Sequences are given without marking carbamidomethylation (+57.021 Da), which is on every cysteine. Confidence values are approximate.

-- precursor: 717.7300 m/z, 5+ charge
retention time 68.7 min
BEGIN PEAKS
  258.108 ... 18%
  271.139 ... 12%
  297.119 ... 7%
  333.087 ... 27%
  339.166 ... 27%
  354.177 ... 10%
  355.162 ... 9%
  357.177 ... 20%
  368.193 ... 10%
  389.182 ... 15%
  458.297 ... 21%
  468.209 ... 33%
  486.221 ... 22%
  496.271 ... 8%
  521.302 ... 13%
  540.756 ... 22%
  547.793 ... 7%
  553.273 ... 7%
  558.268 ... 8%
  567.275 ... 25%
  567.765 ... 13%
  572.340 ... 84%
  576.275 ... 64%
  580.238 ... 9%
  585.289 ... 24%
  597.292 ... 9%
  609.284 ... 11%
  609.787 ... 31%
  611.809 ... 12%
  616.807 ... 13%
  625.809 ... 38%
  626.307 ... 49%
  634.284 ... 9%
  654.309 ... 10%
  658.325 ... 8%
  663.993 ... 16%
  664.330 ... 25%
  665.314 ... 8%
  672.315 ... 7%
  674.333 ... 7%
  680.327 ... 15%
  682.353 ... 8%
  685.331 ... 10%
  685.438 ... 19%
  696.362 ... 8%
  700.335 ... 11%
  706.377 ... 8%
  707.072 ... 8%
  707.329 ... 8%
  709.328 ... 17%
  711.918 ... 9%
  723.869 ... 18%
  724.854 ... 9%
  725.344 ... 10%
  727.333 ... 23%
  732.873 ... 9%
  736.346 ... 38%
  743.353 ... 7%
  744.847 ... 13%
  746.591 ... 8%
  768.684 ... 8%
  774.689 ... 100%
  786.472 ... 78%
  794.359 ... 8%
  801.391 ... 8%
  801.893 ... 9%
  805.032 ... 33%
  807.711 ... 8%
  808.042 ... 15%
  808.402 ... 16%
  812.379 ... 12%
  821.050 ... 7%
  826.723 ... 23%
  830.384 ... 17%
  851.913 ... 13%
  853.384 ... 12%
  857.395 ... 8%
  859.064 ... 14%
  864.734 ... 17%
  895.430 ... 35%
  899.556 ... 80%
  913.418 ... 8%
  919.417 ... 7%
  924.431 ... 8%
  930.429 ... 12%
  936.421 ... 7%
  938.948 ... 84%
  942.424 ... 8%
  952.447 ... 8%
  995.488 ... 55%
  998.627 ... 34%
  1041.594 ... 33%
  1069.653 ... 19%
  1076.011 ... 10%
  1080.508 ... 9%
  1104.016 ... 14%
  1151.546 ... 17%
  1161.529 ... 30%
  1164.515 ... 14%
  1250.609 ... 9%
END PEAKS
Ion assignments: {"y6": 700.335, "y8": 924.431, "y11^2": 611.809, "y12^2": 680.327, "y13^2": 744.847, "y14^2": 801.391, "y15^2": 851.913, "y16^2": 895.430, "y16^3": 597.292, "y17^2": 938.948, "y17^3": 626.307, "y18^2": 995.488, "y18^3": 663.993, "y20^2": 1104.016, "y20^3": 736.346, "y21^2": 1161.529, "y21^3": 774.689, "y22^3": 807.711, "y23^3": 826.723, "y24^3": 864.734, "b3": 357.177, "b4": 486.221, "b5": 585.289, "b6": 672.315, "b7": 743.353, "b8": 830.384, "b11": 1164.515, "y17-NH3^2": 930.429, "b3-H2O": 339.166, "b4-H2O": 468.209, "b5-H2O": 567.275, "b6-H2O": 654.309, "b7-H2O": 725.344, "b8-H2O": 812.379, "int. QE": 258.108, "int. NGV": 271.139, "int. DGC": 333.087, "y18^3 iso1": 664.330, "y14^2 iso1": 801.893, "y22^3 iso1": 808.042}
Hits:
#1 EVQEVSASYNGVDGCLSSTLEHQVASHHQSSNK [firm, 99%]
Modifications: only the fixed ones | Molecular formula: C147H230N46O57S | Theoretical neutral mass: 3583.6234 Da | Mass error: -2.7 ppm | Intensity explained: 47% | Protein match: E3 SUMO-protein ligase PIAS1 (PIAS1, O75925) | Residues whose order the peaks leave open: E1-Q3, G14-C15, Q23-A25, S26-H27, H28-K33
Likely interfering peptide: IHSSQSSPQQAVLTIPSQLK [z=3] - b5 553.273, y5 572.340, b7 727.333, y7 786.472, y8 899.556, b9 952.447, y9 998.627, y10 1069.653, b10 1080.508, b11 1151.546, b12 1250.609

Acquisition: The sample was obtained from Homo sapiens. The sample: strain: U2OS; treatment: untreated; time: 0 h; extract: His10-SUMO-2 conjugate purification (denaturing). Peptides were produced with trypsin as the protease. Note that fragmentation was by HCD.